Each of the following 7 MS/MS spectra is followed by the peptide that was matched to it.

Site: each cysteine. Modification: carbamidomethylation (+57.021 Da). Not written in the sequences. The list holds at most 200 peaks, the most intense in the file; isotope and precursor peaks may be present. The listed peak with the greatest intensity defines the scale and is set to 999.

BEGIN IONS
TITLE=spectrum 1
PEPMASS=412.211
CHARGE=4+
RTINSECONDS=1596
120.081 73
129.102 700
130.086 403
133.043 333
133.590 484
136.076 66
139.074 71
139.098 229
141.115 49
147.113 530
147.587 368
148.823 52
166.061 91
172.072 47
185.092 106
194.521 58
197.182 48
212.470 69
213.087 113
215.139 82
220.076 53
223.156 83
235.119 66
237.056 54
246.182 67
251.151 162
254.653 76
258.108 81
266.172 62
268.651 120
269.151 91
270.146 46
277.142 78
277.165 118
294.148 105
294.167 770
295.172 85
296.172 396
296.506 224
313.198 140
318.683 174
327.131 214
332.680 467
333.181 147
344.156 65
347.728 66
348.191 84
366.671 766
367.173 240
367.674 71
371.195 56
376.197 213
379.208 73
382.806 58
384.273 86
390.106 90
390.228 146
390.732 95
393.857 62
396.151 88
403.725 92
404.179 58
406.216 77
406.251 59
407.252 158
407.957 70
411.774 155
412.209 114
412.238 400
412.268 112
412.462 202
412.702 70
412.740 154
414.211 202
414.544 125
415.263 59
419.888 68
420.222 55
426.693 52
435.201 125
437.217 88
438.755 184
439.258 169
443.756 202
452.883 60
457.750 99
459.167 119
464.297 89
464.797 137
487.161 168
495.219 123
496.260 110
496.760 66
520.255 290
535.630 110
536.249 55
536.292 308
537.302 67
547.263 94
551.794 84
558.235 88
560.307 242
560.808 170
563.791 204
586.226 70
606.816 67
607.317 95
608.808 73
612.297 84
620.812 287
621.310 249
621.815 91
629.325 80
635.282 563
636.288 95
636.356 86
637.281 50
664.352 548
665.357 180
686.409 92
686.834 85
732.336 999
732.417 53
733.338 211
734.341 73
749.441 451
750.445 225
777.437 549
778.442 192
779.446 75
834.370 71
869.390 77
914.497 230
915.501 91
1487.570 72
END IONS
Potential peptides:
1. RHLEQLHPDNCVK	0.99
Share of listed intensity explained: 65%
Precursor neutral mass: 1644.815 Da
Labelled peaks: 732.336 y6; 294.167 b2; 366.671 y6++; 129.102 y1-H2O; 635.282 y5; 777.437 b6; 664.352 b5; 147.113 y1; 332.680 b5++; 749.441 a6; 130.086 y1-NH3; 147.587 b2++; 133.043 Imm-C(cam); 536.292 b4; 520.255 y4; 620.812 b10++; 621.310 b10++ 13C; 367.173 y6++ 13C; 914.497 b7; 750.445 a6 13C; 327.131 int PDN; 376.197 b9+++; 733.338 y6 13C; 563.791 b9++; 412.462 parent++++ 13C; 414.211 b10+++; 778.442 b6 13C; 665.357 b5 13C; 487.161 int PDNC; 251.151 int HL; 407.252 b3; 333.181 b5++ 13C; 390.228 b3-NH3; 435.201 y7++; 414.544 b10+++ 13C; 268.651 b4++; 412.209 parent++++; 213.087 int PD; 185.092 int PD-CO; 457.750 b7++; 636.288 y5 13C; 547.263 y9-NH3++; 621.815 b10++ 13C2; 915.501 b7 13C; 390.106 int DNC; 636.356 a5; 295.172 b2 13C; 612.297 b10-NH3++; 223.156 int HL-CO; 258.108 int EQ; 277.142 b2-NH3; 869.390 y7; 406.216 y3; 779.446 b6 13C2; 734.341 y6 13C2; 379.208 int QLH; 139.074 b2-NH3++; 367.674 y6++ 13C2; 586.226 int PDNCV; 407.957 parent-NH3++++; 246.182 y2; 235.119 int HP; 266.172 a2; 371.195 int LEQ

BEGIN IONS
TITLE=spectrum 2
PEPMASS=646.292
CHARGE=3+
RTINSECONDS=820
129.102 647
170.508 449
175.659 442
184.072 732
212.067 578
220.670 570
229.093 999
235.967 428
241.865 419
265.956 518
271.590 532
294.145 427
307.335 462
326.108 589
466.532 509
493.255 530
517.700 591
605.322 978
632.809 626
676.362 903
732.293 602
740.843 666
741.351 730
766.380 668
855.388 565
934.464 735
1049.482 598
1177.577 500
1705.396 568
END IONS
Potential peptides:
1. NNNNTDSKDGSNASANSVK	0.90
Share of listed intensity explained: 49%
Precursor neutral mass: 1935.854 Da
Labelled peaks: 229.093 b2; 605.322 y6; 676.362 y7; 934.464 y10; 741.351 y15++ 13C; 740.843 y15++; 129.102 y1-H2O; 632.809 y13++; 1049.482 y11; 326.108 b3-NH3; 212.067 b2-NH3; 1177.577 y12

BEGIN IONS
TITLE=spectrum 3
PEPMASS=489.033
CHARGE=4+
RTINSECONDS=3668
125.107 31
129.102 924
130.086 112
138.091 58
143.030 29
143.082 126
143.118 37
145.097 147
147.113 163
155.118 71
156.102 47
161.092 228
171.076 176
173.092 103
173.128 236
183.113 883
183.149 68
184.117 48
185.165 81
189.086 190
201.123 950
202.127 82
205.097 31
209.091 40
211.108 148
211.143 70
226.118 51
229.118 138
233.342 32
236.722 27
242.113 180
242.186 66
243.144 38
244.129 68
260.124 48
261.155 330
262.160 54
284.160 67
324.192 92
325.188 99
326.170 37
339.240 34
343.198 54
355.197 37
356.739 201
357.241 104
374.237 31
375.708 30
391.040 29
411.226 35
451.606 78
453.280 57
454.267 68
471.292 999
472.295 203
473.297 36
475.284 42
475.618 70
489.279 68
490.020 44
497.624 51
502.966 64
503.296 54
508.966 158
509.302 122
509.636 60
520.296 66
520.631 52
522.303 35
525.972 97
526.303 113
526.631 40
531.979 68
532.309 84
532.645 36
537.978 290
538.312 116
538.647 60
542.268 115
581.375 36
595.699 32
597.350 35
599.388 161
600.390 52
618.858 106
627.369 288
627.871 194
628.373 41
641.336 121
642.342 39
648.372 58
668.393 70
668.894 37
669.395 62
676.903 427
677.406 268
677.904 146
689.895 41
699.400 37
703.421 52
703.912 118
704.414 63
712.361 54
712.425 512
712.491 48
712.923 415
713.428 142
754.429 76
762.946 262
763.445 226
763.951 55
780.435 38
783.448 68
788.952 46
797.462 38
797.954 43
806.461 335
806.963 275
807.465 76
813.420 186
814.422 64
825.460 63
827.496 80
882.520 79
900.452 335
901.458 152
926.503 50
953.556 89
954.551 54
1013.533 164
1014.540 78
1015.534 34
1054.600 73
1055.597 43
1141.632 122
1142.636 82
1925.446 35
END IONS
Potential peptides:
1. EVLSTAVGRNVDIKPINK	0.99
Share of listed intensity explained: 68%
Precursor neutral mass: 1952.103 Da
Labelled peaks: 471.292 y4; 201.123 a2; 129.102 y1-H2O; 712.425 y13++; 676.903 y12++; 712.923 y13++ 13C; 806.461 y15++; 261.155 y2; 537.978 y15+++; 627.369 y11++; 806.963 y15++ 13C; 677.406 y12++ 13C; 762.946 y14++; 161.092 int ST-CO; 763.445 y14++ 13C; 472.295 y4 13C; 356.739 y6++; 627.871 y11++ 13C; 189.086 int ST; 242.113 int STA-H2O; 171.076 int ST-H2O; 147.113 y1; 599.388 y5; 508.966 y14+++; 211.108 b2-H2O; 145.097 int TA-CO; 677.904 y12++ 13C2; 713.428 y13++ 13C2; 229.118 b2; 509.302 y14+++ 13C; 703.912 y13-NH3++; 538.312 y15+++ 13C; 130.086 y1-NH3; 618.858 y11-NH3++; 357.241 y6++ 13C; 173.092 int TA; 325.188 int PIN; 324.192 b3-H2O; 202.127 a2 13C; 827.496 y7; 451.606 y12+++; 754.429 y14-NH3++; 807.465 y15++ 13C2; 475.618 y13+++ 13C; 211.143 int PI; 668.393 y12-NH3++; 244.129 y2-NH3; 183.149 int PI-CO; 454.267 y4-NH3; 242.186 int IK; 704.414 y13-NH3++ 13C; 538.647 y15+++ 13C2; 509.636 y14+++ 13C2; 453.280 y4-H2O; 763.951 y14++ 13C2; 262.160 y2 13C; 703.421 y13-H2O++; 600.390 y5 13C; 260.124 int STA; 797.954 y15-NH3++; 475.284 y13+++; 628.373 y11++ 13C2; 797.462 y15-H2O++; 243.144 y2-H2O; 668.894 y12-NH3++ 13C; 473.297 y4 13C2; 411.226 b4-H2O; 339.240 int IKP; 374.237 y3

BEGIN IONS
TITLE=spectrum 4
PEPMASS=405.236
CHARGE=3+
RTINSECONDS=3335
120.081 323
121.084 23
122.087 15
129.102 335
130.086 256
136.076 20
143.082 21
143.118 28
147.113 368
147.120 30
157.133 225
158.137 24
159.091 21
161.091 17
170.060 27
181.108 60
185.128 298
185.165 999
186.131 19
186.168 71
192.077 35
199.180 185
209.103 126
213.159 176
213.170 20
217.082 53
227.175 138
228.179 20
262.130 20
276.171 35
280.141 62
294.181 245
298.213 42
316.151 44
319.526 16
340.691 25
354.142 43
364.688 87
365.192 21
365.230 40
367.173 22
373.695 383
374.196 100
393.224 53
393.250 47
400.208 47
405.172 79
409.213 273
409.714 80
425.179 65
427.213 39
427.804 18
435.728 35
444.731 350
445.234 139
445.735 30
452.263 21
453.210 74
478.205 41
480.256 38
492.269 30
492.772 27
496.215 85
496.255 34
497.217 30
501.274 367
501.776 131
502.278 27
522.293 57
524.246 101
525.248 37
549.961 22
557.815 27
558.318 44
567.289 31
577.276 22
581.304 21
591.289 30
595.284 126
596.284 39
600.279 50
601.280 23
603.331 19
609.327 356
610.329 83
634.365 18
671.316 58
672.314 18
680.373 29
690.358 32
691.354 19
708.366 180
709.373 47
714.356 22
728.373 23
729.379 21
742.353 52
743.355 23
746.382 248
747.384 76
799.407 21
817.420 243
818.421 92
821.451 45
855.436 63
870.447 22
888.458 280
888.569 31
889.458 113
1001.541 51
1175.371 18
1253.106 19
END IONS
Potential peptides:
1. VILAAHSEVFK	0.99
Share of listed intensity explained: 81%
Precursor neutral mass: 1212.686 Da
Labelled peaks: 185.165 a2; 373.695 y6++; 147.113 y1; 501.274 y9++; 609.327 y5; 444.731 y8++; 129.102 y1-H2O; 120.081 Imm-F; 185.128 int LA; 888.458 y8; 409.213 y7++; 130.086 y1-NH3; 746.382 y6; 294.181 y2; 817.420 y7; 157.133 int LA-CO; 199.180 int IL-CO; 213.159 b2; 445.234 y8++ 13C; 227.175 int IL; 501.776 y9++ 13C; 209.103 int AH; 889.458 y8 13C; 374.196 y6++ 13C; 818.421 y7 13C; 364.688 y6-H2O++; 610.329 y5 13C; 409.714 y7++ 13C; 747.384 y6 13C; 453.210 int HSEV; 186.168 a2 13C; 425.179 int AHSE; 280.141 int AAH; 181.108 int AH-CO; 522.293 y4; 217.082 int SE; 393.224 int LAAH; 1001.541 y9; 400.208 y7-H2O++; 393.250 y3; 821.451 b8; 316.151 int SEV; 354.142 int HSE; 298.213 int ILA; 435.728 y8-H2O++; 276.171 y2-H2O; 492.269 y9-H2O++; 445.735 y8++ 13C2; 492.772 y9-H2O++ 13C; 557.815 y10++; 502.278 y9++ 13C2; 158.137 int LA-CO 13C; 728.373 y6-H2O; 121.084 Imm-F 13C; 870.447 y8-H2O; 367.173 int AAHS; 143.082 int AA; 799.407 y7-H2O; 365.192 y6-H2O++ 13C; 729.379 y6-H2O 13C; 228.179 int IL 13C; 186.131 int LA 13C

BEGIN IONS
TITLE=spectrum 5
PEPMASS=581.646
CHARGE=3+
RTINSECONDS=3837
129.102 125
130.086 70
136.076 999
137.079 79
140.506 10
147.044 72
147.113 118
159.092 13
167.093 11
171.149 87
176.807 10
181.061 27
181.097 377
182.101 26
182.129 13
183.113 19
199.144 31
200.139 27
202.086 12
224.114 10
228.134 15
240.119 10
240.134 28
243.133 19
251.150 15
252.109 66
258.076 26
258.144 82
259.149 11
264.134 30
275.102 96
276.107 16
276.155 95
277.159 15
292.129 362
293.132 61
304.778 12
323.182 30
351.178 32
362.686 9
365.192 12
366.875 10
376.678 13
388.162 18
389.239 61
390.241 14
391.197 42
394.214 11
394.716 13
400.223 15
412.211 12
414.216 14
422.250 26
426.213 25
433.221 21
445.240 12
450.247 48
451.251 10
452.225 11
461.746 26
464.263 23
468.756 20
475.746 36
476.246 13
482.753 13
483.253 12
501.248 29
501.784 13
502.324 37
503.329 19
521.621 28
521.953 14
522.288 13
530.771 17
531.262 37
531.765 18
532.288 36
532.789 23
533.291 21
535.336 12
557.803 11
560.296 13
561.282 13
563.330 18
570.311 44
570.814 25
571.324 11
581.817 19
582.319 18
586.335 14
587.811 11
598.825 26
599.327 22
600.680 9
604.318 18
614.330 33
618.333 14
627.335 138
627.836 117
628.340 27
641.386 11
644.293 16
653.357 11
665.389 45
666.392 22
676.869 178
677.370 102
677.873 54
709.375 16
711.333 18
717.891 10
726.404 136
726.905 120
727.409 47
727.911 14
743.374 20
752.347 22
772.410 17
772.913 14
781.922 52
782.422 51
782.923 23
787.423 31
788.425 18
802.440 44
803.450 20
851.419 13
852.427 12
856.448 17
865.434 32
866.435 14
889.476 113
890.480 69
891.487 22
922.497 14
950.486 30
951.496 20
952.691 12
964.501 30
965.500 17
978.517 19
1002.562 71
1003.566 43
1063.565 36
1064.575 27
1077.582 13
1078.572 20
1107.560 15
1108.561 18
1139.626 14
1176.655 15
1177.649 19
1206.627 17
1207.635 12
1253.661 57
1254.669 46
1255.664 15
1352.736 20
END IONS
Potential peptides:
1. YQVVGGHISHYLLEK	0.99
Share of listed intensity explained: 69%
Precursor neutral mass: 1741.916 Da
Labelled peaks: 136.076 Imm-Y; 292.129 b2; 676.869 y12++; 627.335 y11++; 726.404 y13++; 129.102 y1-H2O; 726.905 y13++ 13C; 147.113 y1; 627.836 y11++ 13C; 889.476 y7; 677.370 y12++ 13C; 275.102 b2-NH3; 276.155 y2; 171.149 int VV-CO; 258.144 y2-H2O; 137.079 Imm-Y 13C; 1002.562 y8; 130.086 y1-NH3; 890.480 y7 13C; 252.109 int GGH; 293.132 b2 13C; 389.239 y3; 1253.661 y11; 677.873 y12++ 13C2; 781.922 y14-NH3++; 782.422 y14-NH3++ 13C; 727.409 y13++ 13C2; 1254.669 y11 13C; 665.389 y5; 570.311 y9++; 802.440 y6; 1003.566 y8 13C; 391.197 b3; 531.262 b10-NH3++; 502.324 y4; 351.178 int VGGH; 199.144 int VV; 264.134 a2; 501.248 int ISHY; 200.139 int QV-CO; 628.340 y11++ 13C2; 598.825 y10++; 570.814 y9++ 13C; 782.923 y14-NH3++ 13C2; 599.327 y10++ 13C; 666.392 y5 13C; 891.487 y7 13C2; 803.450 y6 13C; 1352.736 y12; 243.133 int LE; 503.329 y4 13C; 388.162 int SHY; 531.765 b10-NH3++ 13C; 530.771 b10-H2O++; 276.107 b2-NH3 13C; 277.159 y2 13C; 228.134 int QV; 251.150 int HI; 1255.664 y11 13C2; 390.241 int YLL; 1139.626 y9; 618.333 y11-H2O++; 727.911 y13++ 13C3; 414.216 int HYL; 501.784 y8++; 445.240 y7++; 365.192 int GGHI; 259.149 y2-H2O 13C; 717.891 y13-NH3++

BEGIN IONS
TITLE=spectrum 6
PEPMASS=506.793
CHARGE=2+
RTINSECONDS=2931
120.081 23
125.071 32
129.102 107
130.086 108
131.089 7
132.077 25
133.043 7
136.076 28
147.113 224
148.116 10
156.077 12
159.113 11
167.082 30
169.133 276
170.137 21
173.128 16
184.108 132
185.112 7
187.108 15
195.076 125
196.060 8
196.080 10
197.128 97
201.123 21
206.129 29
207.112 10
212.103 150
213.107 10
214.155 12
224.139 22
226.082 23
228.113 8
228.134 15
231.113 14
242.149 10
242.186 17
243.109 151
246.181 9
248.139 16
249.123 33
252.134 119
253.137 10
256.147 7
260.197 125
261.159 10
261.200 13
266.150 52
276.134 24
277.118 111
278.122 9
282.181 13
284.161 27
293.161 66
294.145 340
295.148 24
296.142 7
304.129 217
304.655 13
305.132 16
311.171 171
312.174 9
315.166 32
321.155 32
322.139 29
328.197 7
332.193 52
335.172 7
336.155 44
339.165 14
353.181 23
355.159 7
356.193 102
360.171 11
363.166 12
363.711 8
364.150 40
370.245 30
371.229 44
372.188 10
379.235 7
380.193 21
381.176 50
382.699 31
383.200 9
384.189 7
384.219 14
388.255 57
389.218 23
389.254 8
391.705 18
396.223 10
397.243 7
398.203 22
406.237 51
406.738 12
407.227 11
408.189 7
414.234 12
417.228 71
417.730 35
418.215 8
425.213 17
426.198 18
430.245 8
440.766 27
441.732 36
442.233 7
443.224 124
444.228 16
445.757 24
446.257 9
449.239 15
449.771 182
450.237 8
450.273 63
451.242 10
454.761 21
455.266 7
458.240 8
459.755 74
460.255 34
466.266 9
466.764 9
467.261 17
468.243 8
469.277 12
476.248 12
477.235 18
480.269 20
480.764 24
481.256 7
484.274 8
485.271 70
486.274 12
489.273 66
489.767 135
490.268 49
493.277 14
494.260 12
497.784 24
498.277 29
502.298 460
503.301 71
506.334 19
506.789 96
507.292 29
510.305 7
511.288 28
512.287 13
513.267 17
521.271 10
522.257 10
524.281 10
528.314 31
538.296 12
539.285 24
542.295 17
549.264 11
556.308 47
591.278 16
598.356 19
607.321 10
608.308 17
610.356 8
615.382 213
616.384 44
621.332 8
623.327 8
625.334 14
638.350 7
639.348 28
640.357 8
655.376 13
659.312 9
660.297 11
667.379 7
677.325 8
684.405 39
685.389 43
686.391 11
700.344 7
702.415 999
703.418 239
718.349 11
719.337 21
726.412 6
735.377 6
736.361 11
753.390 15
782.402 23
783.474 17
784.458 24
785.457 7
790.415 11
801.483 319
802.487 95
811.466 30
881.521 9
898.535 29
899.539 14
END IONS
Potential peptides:
1. NPVSLNQIK	0.99
Share of listed intensity explained: 71%
Precursor neutral mass: 1011.571 Da
Labelled peaks: 702.415 y6; 502.298 y4; 294.145 b3-NH3; 801.483 y7; 169.133 int PV-CO; 703.418 y6 13C; 147.113 y1; 615.382 y5; 449.771 y8++; 311.171 b3; 243.109 int NQ; 212.103 b2; 184.108 a2; 195.076 b2-NH3; 260.197 y2; 443.224 int SLNQ; 130.086 y1-NH3; 129.102 y1-H2O; 356.193 int LNQ; 197.128 int PV; 506.789 parent++; 802.487 y7 13C; 503.301 y4 13C; 485.271 y4-NH3; 293.161 b3-H2O; 450.273 y8++ 13C; 388.255 y3; 266.150 int PVS-H2O; 381.176 b4-NH3; 616.384 y5 13C; 371.229 y3-NH3; 685.389 y6-NH3; 684.405 y6-H2O; 315.166 int SLN; 370.245 y3-H2O; 507.292 parent++ 13C; 898.535 y8; 498.277 parent-NH3++; 511.288 b5; 639.348 int PVSLNQ; 440.766 y8-H2O++; 284.161 int PVS; 295.148 b3-NH3 13C; 784.458 y7-NH3; 497.784 parent-H2O++; 398.203 b4; 380.193 b4-H2O; 201.123 int SL; 170.137 int PV-CO 13C; 598.356 y5-NH3; 608.308 b6-NH3; 242.186 y2-H2O; 783.474 y7-H2O; 444.228 int SLNQ 13C; 173.128 int SL-CO; 187.108 int VS; 753.390 b7; 228.134 int LN; 625.334 b6; 899.539 y8 13C; 493.277 b5-H2O; 512.287 b5 13C; 261.200 y2 13C; 486.274 y4-NH3 13C; 494.260 b5-NH3; 414.234 int VSLN; 214.155 int QI-CO; 469.277 int LNQI; 159.113 int VS-CO; 736.361 b7-NH3; 686.391 y6-NH3 13C; 607.321 b6-H2O; 196.080 b2-NH3 13C; 213.107 b2 13C; 148.116 y1 13C; 242.149 int QI; 312.174 b3 13C; 640.357 int PVSLNQ 13C; 131.089 y1-NH3 13C; 185.112 a2 13C; 785.457 y7-NH3 13C; 397.243 int PVSL; 735.377 b7-H2O

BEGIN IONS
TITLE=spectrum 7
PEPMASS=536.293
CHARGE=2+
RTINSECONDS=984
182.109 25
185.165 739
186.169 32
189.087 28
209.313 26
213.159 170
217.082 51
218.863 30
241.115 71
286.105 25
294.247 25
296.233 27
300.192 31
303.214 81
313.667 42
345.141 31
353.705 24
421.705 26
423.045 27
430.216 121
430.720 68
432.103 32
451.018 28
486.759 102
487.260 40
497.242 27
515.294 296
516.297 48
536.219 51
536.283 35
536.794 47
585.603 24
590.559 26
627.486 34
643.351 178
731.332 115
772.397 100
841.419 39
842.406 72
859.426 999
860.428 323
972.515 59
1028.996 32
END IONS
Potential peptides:
1. VISEQPDRK	0.99
Share of listed intensity explained: 83%
Precursor neutral mass: 1070.571 Da
Labelled peaks: 859.426 y7; 185.165 a2; 860.428 y7 13C; 515.294 y4; 643.351 y5; 213.159 b2; 430.216 y7++; 486.759 y8++; 772.397 y6; 303.214 y2; 842.406 y7-NH3; 430.720 y7++ 13C; 972.515 y8; 217.082 int SE; 516.297 y4 13C; 313.667 y5-NH3++; 487.260 y8++ 13C; 841.419 y7-H2O; 186.169 a2 13C; 345.141 int SEQ; 300.192 b3; 189.087 int SE-CO; 421.705 y7-NH3++

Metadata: Origin (species): Trichoplusia ni. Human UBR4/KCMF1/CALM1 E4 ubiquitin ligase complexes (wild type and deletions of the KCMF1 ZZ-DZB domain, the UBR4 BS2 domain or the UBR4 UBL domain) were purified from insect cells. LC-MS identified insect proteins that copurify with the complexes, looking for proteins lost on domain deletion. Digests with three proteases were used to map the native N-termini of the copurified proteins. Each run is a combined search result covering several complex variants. Recorded for this sample: strain: High Five cells; material: purified recombinant human UBR4/KCMF1/CALM1 complex with copurified insect proteins; extract: HisTrap affinity and size-exclusion purification. Digestion: trypsin. Fragmentation by HCD; spectra measured on Orbitrap Exploris 480.